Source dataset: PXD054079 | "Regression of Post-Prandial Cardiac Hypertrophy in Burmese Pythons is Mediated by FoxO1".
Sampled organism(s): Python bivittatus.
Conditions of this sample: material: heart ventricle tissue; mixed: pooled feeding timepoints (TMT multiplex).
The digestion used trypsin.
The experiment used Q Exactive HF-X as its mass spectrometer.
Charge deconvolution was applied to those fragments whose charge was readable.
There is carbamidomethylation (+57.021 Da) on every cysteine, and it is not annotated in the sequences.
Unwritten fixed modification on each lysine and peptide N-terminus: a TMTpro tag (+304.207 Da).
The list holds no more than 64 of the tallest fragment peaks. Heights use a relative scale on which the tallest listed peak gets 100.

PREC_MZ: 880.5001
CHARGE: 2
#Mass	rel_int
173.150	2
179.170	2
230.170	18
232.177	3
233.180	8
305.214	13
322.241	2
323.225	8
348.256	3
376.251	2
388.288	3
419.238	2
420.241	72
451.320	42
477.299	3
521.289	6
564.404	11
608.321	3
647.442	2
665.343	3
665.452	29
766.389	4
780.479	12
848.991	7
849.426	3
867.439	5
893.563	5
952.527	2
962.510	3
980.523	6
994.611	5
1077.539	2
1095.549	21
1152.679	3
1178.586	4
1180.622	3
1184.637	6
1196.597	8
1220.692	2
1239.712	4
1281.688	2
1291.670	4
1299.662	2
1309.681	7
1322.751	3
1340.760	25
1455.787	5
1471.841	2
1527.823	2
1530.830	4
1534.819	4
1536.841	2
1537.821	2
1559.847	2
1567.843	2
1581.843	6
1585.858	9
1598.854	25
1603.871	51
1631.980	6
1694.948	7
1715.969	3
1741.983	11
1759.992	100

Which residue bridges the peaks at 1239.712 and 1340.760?
The gap equals 101.048 and corresponds to threonine (T), which has a residue mass of 101.048.

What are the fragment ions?
1759.992,precursor
420.241,b1
451.320,y1
665.452,y3
1340.760,y10
1095.549,b8
305.214,whole tag
780.479,y4
564.404,y2
1196.597,b9
1309.681,b10
521.289,b2
980.523,b7
893.563,y5
867.439,b6
994.611,y6
1239.712,y9
1291.670,b10-H2O
766.389,b5
1178.586,b9-H2O
849.426,b6-H2O
1152.679,y8
1322.751,y10-H2O
962.510,b7-H2O
608.321,b3
665.343,b4
647.442,y3-H2O
1077.539,b8-H2O
1281.688,a10
952.527,a7

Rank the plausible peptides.
N[Deamidated]TSGTTLDTIK [99%]

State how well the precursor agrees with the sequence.
Computed m/z 880.5003, giving -0.2 ppm error.